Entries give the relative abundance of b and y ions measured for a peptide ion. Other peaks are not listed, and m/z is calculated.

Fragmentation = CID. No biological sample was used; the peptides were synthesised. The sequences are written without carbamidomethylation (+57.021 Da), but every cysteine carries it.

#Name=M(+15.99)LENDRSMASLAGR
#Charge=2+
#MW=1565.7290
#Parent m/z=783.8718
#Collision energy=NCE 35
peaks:
(474.756,999) = y9^2+
(589.291,500) = y11^2+
(775.340,833) = b6
(792.403,166) = y8

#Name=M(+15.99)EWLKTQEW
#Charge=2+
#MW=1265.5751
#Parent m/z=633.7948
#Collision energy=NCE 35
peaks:
(205.097,280) = y1
(277.085,250) = b2
(334.140,120) = y2
(352.675,10) = b5^2+
(462.198,50) = y3
(463.165,739) = b3
(467.229,30) = b7^2+
(495.756,70) = y7^2+
(531.750,360) = b8^2+
(560.277,20) = y8^2+
(563.246,190) = y4
(576.249,519) = b4
(691.341,629) = y5
(704.344,110) = b5
(804.425,619) = y6
(805.391,350) = b6
(933.450,440) = b7
(990.504,539) = y7
(1062.492,999) = b8
(1119.547,30) = y8

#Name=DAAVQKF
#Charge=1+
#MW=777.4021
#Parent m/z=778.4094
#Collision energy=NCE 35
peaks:
(258.108,759) = b3
(294.181,300) = y2
(357.177,789) = b4
(422.240,370) = y3
(485.235,490) = b5
(521.308,390) = y4
(592.345,330) = y5
(613.330,160) = b6
(663.382,999) = y6